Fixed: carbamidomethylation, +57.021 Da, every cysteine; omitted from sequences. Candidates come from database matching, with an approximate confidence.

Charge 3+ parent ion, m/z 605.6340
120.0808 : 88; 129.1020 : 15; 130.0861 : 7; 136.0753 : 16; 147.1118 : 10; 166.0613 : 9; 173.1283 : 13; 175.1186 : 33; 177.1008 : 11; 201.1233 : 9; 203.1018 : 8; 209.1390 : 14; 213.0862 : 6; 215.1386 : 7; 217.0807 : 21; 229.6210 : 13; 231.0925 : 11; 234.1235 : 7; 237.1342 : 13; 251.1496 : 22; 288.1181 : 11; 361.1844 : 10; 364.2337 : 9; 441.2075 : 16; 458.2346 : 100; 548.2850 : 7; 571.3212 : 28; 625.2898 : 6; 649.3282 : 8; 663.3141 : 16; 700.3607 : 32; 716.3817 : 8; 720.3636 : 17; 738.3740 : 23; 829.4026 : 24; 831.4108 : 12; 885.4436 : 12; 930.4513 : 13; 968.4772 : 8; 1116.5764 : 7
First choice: IHLDTSAFTEELPGER
Conf.: confident
Mods: none
Elemental formula: C79H123N21O28
Theoretical neutral mass: 1813.8846 Da
Share of listed intensity explained: 68%
Cleavages seen: 10 of 15
Protein's organism: Mus musculus
Peak labels:
175.1186: y(1)
361.1844: y(3)
458.2346: y(4)
229.6210: y(4)++
571.3212: y(5)
700.3607: y(6)
829.4026: y(7)
930.4513: y(8)
251.1496: b(2)
364.2337: b(3)
738.3740: b(7)
885.4436: b(8)
441.2075: y(4)-NH3
649.3282: b(6)-H2O
720.3636: b(7)-H2O
968.4772: b(9)-H2O
217.0807: internal-DT
120.0808: imm(F)

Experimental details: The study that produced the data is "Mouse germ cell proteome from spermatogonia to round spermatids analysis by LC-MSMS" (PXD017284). Sample source (organism): Mus musculus. Digestion was done with trypsin. Instrument: Q Exactive HF (fragmentation by HCD).